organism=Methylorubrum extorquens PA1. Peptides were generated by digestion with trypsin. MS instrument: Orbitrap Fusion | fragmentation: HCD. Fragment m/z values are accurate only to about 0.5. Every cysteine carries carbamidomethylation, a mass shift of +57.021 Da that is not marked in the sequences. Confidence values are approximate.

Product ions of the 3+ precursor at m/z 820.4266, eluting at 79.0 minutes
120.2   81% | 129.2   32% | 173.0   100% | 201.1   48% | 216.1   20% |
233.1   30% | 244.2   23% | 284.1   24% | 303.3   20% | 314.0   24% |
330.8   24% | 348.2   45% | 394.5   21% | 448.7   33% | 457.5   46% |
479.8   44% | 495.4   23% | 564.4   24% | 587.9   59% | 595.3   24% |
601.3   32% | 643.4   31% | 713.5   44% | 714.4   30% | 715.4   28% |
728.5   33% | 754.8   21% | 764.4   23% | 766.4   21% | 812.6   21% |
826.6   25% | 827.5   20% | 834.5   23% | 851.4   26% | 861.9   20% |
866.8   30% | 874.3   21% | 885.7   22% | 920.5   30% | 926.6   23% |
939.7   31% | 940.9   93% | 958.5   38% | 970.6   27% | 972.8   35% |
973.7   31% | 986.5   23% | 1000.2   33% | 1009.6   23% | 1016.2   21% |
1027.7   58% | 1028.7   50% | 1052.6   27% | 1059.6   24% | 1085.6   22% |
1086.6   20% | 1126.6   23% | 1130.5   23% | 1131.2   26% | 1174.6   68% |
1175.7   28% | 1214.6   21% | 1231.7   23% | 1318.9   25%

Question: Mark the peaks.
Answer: 314.0 -> y6^2+ | 713.5 -> y7 +S | 826.6 -> y8 +L | 457.5 -> y9^2+ +S | 970.6 -> y10 +G | 1174.6 -> y12 +FG | 587.9 -> y12^2+ | 926.6 -> y18^2+ | 1000.2 -> y19^2+ +F | 1130.5 -> y21^2+ +FL | 201.1 -> b2 +TV | 348.2 -> b3 +F | 1085.6 -> b9 | 643.4 -> b11^2+ +TV | 129.2 -> y1-H2O | 920.5 -> b8-H2O | 173.0 -> a2 | 120.2 -> imm(F) | 1175.7 -> y12 M+1

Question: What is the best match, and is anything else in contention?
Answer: TVFLFSKDFTVFGGSLSEAHAAK
Est. probability: 99%

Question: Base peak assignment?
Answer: Peak at m/z 173.0, assigned a2: the first 2 residues (TV), charge 1+, minus CO.

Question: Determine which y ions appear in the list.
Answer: y6, y7, y8, y9, y10, y12, y18, y19 and y21.